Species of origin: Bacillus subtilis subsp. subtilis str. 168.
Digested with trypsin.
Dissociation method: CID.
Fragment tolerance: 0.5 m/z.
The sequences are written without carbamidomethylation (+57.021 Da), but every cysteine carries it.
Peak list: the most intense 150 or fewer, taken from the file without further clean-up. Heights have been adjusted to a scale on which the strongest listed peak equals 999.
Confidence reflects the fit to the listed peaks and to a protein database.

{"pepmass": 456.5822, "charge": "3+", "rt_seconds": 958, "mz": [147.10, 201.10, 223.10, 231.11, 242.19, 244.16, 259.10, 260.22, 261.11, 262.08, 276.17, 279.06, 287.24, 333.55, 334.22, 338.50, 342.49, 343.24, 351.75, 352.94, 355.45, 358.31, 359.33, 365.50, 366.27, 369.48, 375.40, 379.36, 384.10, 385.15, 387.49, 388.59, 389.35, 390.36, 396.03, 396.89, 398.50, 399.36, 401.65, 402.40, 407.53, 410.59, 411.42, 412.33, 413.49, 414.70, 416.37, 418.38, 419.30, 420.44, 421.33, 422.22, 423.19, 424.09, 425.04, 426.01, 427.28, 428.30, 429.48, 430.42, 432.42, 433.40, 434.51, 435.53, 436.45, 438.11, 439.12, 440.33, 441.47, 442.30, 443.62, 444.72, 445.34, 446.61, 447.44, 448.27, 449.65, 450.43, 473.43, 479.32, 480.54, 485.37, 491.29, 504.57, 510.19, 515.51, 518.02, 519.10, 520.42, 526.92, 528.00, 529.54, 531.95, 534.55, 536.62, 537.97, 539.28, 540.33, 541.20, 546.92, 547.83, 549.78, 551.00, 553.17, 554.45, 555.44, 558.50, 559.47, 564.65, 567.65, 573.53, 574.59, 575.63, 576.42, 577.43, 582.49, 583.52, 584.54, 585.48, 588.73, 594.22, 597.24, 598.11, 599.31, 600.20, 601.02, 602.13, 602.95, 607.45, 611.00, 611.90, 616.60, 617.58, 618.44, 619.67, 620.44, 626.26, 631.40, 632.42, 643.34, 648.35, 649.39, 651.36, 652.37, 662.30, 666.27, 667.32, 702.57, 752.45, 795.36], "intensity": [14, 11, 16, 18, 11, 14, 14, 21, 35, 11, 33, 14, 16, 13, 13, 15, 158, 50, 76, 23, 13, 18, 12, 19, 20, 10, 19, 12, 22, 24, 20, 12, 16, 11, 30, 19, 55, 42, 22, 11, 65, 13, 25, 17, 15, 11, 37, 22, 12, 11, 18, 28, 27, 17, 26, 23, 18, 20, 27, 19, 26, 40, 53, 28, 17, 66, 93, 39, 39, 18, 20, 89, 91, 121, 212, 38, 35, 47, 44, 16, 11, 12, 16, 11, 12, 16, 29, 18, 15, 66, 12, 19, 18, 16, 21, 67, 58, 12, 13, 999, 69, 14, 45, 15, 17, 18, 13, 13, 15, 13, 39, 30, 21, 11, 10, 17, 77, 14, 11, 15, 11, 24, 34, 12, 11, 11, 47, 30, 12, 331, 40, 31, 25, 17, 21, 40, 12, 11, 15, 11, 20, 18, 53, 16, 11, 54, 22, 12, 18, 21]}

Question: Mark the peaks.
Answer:
546.92	y9²⁺
611.00	y10²⁺
445.34	y4
666.27	b5
276.17	b2
667.32	b5 isotope
795.36	b6
260.22	y2

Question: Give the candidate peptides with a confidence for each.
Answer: FKFNEEKGQLK [99%]

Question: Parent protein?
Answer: ATP-dependent Clp protease ATP-binding subunit ClpX (clpX, P50866), residues 2 to 12.

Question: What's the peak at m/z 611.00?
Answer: The peak at m/z 611.00 is assigned to y10²⁺, which represents the last 10 residues (KFNEEKGQLK), charge 2+.

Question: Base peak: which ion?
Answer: The signal at m/z 546.92 corresponds to y9²⁺, namely the last 9 residues (FNEEKGQLK), charge 2+.